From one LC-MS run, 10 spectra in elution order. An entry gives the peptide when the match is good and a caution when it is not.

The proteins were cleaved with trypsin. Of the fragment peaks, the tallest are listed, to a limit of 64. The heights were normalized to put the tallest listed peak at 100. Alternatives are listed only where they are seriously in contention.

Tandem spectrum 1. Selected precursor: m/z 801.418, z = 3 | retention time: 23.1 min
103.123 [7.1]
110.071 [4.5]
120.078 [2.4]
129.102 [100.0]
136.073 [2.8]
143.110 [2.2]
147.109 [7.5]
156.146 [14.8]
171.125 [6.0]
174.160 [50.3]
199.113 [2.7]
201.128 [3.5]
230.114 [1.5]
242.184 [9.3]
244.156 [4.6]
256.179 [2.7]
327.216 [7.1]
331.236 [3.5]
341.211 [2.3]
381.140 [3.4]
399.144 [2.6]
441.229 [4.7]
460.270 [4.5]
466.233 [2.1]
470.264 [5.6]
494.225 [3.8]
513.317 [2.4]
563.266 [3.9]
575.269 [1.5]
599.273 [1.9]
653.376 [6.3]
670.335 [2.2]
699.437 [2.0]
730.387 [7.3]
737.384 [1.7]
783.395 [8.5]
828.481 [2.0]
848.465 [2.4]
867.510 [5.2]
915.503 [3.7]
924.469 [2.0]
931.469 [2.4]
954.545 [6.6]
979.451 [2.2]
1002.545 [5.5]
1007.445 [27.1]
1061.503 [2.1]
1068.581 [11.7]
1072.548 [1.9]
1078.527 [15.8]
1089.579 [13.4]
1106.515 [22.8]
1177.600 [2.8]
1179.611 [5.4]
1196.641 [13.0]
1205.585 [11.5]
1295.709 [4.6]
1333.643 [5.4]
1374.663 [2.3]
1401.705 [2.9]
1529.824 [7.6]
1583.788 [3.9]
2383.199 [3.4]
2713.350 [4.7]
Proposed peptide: HRGPDWSGNVVQNSTILVHER with an M+1 precursor, 0.90
Ions assigned:
110.071  immonium H
563.266  b5
653.376  y5
867.510  y7
931.469  b17++
954.545  y8
979.451  a9
1007.445  b9
1068.581  y9
1078.527  a10
1106.515  b10
1179.611  y10-NH3
1196.641  y10
1205.585  b11
1295.709  y11
1333.643  b12

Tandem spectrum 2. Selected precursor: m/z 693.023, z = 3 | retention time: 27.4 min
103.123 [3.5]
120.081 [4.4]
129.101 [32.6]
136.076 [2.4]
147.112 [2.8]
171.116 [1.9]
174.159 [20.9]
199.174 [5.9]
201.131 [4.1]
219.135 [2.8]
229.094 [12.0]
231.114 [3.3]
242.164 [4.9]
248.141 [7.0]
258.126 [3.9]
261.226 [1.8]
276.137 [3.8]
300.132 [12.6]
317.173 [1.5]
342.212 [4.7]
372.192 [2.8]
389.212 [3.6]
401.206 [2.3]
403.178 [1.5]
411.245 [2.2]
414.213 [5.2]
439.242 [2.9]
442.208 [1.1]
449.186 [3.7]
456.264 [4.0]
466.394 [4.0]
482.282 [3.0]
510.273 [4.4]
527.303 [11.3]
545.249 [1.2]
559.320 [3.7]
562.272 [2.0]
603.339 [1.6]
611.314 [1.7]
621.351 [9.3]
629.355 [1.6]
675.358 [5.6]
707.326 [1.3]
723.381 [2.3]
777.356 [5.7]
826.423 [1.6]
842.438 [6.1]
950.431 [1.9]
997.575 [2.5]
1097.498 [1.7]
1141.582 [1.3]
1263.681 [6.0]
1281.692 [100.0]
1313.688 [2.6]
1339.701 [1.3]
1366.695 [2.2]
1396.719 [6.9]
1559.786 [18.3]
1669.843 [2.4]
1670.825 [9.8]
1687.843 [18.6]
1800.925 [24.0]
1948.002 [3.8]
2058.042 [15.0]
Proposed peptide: QFLQYDPSVRPGEPTVSR with an M+1 precursor, 0.90
Ions assigned:
120.081  immonium F
136.076  immonium Y
248.141  a2
258.126  b2-H2O
276.137  b2
372.192  b3-NH3
559.320  y5
777.356  b6-H2O
842.438  y8
1263.681  y12-H2O
1281.692  y12
1396.719  y13
1559.786  y14
1669.843  y15-H2O
1670.825  y15-NH3
1687.843  y15
1800.925  y16
1948.002  y17

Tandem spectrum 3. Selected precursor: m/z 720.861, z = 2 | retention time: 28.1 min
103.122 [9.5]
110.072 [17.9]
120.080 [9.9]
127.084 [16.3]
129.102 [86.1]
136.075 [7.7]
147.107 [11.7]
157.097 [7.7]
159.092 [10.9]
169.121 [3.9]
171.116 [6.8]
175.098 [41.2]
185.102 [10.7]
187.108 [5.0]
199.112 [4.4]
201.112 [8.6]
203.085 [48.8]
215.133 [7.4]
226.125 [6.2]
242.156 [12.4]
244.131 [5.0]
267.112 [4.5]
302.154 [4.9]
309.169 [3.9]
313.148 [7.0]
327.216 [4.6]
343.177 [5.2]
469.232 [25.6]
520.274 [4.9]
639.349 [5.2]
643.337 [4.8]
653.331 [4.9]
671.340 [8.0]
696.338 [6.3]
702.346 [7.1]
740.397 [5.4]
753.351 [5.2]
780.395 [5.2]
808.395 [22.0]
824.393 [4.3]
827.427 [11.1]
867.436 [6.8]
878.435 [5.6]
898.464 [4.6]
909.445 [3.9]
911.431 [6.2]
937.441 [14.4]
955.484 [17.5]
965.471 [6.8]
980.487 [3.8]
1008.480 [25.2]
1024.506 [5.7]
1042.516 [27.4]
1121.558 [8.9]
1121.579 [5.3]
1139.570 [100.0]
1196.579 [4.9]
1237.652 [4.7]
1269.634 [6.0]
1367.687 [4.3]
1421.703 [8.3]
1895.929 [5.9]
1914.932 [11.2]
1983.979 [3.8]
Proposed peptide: AMVPSGASTGIHEAL, 0.99
Ions assigned:
110.072  immonium H
203.085  b2
302.154  b3
639.349  y6
740.397  y7
827.427  y8
898.464  y9
955.484  y10
1024.506  y11-H2O
1042.516  y11
1121.558  y12-H2O
1139.570  y12

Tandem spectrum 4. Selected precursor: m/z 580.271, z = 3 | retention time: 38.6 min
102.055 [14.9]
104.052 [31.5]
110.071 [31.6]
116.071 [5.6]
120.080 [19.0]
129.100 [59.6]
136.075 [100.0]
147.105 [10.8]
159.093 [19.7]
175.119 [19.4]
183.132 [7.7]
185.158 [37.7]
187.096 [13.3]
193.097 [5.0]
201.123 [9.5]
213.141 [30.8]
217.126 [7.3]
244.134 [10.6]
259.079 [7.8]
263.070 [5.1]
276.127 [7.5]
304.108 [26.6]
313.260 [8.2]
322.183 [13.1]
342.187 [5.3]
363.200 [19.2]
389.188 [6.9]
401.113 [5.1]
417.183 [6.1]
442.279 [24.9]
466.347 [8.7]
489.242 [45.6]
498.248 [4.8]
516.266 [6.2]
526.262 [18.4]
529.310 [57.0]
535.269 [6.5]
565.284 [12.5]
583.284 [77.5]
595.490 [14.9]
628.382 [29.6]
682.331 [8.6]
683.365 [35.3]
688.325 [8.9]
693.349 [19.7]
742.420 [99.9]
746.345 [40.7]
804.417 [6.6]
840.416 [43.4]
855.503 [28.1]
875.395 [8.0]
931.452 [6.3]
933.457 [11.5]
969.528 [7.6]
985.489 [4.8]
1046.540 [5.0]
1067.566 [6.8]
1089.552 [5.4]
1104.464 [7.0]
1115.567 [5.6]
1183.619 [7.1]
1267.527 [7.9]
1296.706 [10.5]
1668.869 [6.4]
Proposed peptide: LVAWYDNEYGYSTR with an M+2 precursor, 0.99
Ions assigned:
102.055  immonium E
136.075  immonium Y
159.093  immonium W
175.119  y1
363.200  y3
526.262  y4
565.284  y5-H2O
583.284  y5
746.345  y6
875.395  y7
1104.464  y9
1267.527  y10

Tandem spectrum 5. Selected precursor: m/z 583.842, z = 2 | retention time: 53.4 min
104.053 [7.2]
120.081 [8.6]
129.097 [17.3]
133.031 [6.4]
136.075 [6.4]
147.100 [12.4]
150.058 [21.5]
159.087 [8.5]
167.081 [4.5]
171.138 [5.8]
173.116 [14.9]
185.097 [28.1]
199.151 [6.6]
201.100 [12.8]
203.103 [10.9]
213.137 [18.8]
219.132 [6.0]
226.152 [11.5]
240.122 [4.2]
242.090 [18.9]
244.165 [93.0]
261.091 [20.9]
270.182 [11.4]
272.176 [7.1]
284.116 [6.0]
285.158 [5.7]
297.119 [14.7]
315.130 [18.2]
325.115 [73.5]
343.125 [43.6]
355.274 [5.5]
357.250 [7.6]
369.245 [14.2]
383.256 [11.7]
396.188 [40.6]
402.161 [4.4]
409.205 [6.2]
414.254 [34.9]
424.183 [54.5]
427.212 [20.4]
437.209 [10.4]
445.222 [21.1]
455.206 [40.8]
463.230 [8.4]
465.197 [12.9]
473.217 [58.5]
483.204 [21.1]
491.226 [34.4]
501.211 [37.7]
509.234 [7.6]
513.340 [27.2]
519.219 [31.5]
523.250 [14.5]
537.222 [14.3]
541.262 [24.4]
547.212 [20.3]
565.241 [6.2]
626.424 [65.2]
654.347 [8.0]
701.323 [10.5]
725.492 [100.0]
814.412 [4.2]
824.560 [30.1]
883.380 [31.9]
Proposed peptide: SN(-nh3)GTVVLVGLPK, 0.70
Ions assigned:
244.165  y2
270.182  int(LVG)
315.130  a4
325.115  b4-H2O
343.125  b4
357.250  y3
424.183  b5-H2O
513.340  y5
523.250  b6-H2O
541.262  b6
626.424  y6
654.347  b7
725.492  y7
824.560  y8

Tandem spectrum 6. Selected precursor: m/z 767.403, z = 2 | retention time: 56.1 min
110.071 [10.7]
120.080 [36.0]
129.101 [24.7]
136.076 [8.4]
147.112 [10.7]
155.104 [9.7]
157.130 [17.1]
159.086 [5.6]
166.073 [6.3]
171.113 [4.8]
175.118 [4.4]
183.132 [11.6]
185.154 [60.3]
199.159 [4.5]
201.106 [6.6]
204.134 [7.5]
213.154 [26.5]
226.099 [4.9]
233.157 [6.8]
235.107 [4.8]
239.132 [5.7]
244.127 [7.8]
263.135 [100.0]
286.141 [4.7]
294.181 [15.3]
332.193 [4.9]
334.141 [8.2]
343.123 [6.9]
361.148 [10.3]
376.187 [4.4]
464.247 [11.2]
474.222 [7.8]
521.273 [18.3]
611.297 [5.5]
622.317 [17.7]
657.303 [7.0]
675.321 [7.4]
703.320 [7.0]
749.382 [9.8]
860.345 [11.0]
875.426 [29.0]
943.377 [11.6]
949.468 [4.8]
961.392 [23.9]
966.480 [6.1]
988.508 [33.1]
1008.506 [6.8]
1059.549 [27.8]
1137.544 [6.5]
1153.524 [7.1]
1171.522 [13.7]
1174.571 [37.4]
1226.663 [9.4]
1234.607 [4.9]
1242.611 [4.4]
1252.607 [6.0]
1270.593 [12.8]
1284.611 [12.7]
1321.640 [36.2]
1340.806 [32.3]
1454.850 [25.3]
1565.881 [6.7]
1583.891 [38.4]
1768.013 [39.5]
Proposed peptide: VLFDALN(-nh3)GVTGPYGK, 0.70
Ions assigned:
120.080  immonium F
129.101  y1-H2O
136.076  immonium Y
147.112  y1
204.134  y2
334.141  int(FDA)
376.187  int(LFD)
464.247  y4
521.273  y5
622.317  y6
875.426  y9
988.508  y10
1059.549  y11
1174.571  y12
1321.640  y13

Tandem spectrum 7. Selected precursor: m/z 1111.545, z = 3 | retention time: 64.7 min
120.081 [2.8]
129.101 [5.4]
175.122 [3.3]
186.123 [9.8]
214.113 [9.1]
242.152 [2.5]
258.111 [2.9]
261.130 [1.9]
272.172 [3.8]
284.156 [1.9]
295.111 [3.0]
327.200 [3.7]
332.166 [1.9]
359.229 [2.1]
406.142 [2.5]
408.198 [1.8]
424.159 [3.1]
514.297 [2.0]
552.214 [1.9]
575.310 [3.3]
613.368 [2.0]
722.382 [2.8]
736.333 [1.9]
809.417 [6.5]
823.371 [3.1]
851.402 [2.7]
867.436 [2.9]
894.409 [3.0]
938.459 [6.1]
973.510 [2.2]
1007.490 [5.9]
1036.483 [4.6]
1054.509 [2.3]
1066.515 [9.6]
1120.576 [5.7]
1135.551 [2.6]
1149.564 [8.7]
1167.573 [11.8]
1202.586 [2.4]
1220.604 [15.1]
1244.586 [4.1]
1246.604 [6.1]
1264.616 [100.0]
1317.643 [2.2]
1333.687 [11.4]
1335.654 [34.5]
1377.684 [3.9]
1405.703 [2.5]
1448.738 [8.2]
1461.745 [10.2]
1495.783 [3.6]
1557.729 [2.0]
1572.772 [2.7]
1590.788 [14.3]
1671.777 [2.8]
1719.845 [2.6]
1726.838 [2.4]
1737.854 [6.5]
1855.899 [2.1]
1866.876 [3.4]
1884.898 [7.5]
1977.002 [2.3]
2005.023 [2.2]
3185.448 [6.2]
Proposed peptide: DGKPVSAFHDIPLYADEAN(deam)GIFNM(ox)VVEIPR with an M+1 precursor, 0.85
Ions assigned:
120.081  immonium F
175.122  y1
272.172  y2
514.297  y4
613.368  y5
973.510  y8
1036.483  b10-H2O
1054.509  b10
1120.576  y9
1149.564  b11-H2O
1167.573  b11
1246.604  b12-H2O
1264.616  b12
1405.703  y12
1726.838  b16
1855.899  b17

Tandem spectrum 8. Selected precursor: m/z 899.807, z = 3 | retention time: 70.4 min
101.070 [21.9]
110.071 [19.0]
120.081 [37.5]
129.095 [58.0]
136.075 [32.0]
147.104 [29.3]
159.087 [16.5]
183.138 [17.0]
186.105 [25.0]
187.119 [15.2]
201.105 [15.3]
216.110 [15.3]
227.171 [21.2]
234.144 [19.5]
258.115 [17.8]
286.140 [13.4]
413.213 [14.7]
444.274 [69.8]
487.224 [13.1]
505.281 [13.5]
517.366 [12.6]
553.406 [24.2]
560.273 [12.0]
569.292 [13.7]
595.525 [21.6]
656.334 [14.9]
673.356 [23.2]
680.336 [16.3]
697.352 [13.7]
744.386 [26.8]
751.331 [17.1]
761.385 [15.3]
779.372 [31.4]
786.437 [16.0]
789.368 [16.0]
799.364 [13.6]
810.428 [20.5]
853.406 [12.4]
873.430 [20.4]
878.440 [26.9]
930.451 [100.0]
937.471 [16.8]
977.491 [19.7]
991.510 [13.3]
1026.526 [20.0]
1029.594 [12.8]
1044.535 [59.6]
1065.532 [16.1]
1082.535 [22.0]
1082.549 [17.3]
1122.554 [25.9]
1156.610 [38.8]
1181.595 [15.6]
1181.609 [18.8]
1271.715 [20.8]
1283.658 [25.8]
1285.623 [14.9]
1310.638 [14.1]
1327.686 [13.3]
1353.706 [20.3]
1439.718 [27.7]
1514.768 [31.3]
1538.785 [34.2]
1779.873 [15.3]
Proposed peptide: KDPVEQISEGVEQVILGEDGQPLSK with an M+3 precursor, 0.99
Ions assigned:
101.070  immonium Q
234.144  y2
286.140  int(EGV)
444.274  y4
569.292  b5
656.334  b12++
680.336  b6-NH3
697.352  b6
744.386  y7
761.385  b14-NH3++
810.428  b7
873.430  y8
930.451  y9
1026.526  b9
1065.532  b10-H2O
1156.610  y11
1283.658  y24++
1439.718  b13
1538.785  b14

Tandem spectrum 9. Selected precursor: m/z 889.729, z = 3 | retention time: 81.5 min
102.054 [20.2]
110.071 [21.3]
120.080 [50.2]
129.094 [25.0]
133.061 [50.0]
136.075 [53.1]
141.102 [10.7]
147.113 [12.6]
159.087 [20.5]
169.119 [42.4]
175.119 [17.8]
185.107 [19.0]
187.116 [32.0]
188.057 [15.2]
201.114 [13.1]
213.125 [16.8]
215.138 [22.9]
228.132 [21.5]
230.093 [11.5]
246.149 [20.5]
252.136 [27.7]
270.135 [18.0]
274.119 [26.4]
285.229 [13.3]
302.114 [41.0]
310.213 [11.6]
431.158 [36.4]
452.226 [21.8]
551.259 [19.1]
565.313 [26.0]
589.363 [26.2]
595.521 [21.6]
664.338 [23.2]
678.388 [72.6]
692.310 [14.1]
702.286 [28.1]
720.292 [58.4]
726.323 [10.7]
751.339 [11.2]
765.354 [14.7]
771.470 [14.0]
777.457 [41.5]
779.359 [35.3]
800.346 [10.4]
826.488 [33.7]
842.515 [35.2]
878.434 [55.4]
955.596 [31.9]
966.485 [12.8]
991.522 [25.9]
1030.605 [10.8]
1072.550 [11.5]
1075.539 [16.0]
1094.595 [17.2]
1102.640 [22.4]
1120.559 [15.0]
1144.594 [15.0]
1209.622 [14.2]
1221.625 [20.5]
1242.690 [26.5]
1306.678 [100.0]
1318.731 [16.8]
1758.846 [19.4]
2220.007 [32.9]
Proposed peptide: DWEFYTGESMDPDAM(ox)VVLLNYR, 0.90
Ions assigned:
102.054  immonium E
120.080  immonium F
136.075  immonium Y
175.119  y1
274.119  a2
302.114  b2
431.158  b3
452.226  y3
565.313  y4
678.388  y5
777.457  y6
1030.605  y9-CH4SO
1094.595  y9
1209.622  y10
1242.690  y11-CH4SO
1306.678  y11
2220.007  y19-NH3

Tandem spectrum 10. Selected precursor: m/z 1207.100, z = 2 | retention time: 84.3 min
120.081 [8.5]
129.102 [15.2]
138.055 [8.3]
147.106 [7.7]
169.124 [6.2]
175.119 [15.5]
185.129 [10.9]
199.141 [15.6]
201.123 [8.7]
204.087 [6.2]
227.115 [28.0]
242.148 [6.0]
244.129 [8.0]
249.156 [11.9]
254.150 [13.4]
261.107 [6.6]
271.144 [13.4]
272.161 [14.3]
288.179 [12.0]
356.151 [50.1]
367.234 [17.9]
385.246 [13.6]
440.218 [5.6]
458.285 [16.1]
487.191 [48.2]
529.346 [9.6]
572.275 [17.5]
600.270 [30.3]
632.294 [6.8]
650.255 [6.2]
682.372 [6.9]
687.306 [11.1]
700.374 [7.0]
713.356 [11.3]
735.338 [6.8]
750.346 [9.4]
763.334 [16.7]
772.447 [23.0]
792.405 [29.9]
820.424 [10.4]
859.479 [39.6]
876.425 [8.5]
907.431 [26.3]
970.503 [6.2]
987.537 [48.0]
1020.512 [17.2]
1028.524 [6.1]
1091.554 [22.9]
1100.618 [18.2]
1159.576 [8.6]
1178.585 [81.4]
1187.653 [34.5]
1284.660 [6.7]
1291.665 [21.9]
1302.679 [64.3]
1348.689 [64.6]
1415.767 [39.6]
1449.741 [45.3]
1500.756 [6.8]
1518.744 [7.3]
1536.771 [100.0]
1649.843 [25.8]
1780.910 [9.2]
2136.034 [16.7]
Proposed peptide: IYPEEMISTGISAIDTMNSIAR with an M+1 precursor, 0.99
Ions assigned:
175.119  y1
185.129  int(AI)
201.123  int(IS)
254.150  int(TGI-H2O)
272.161  int(TGI)
385.246  int(ISAI)
600.270  int(PEEMI)
632.294  b5
687.306  int(PEEMIS)
735.338  a6
763.334  b6
792.405  y7
876.425  b7
907.431  y8
1020.512  y9
1091.554  y10
1178.585  y11
1291.665  y12
1348.689  y13
1449.741  y14
1536.771  y15
1649.843  y16
1780.910  y17
2136.034  y20